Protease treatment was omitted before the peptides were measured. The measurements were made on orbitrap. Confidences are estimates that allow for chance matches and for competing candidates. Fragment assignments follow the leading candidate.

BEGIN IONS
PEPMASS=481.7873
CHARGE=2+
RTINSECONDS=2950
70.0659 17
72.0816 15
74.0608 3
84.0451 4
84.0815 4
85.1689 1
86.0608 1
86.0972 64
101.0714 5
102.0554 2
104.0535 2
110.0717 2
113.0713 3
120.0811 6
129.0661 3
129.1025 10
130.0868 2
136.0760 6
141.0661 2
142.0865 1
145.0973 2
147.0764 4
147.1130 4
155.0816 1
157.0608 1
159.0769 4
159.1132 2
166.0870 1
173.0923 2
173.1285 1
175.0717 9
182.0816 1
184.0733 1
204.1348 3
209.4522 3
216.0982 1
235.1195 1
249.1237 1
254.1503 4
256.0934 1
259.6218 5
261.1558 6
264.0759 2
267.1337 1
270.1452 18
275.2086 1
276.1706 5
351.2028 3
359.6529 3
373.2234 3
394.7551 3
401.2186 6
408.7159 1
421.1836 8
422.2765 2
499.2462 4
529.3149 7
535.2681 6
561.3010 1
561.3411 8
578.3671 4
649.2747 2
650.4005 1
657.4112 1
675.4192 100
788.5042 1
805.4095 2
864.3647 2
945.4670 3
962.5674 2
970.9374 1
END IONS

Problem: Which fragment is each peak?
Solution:
147.1130	y1
275.2086	y2
422.2765	y3
578.3671	y5
675.4192	y6
788.5042	y7
394.7551	y7++
175.0717	b2
129.1025	y1-H2O
130.0868	y1-NH3
561.3411	y5-NH3
157.0608	b2-H2O
270.1452	b3-H2O
147.0764	a2
962.5674	precursor
155.0816	internal-PG
254.1503	internal-PGV
276.1706	internal-FK
401.2186	internal-PGVF
529.3149	internal-PGVFK
70.0659	Imm-P
72.0816	Imm-V
84.0815	Imm-K-NH3
86.0972	Imm-L/I
120.0811	Imm-F

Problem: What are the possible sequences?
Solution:
- SSLPGVFKK	99%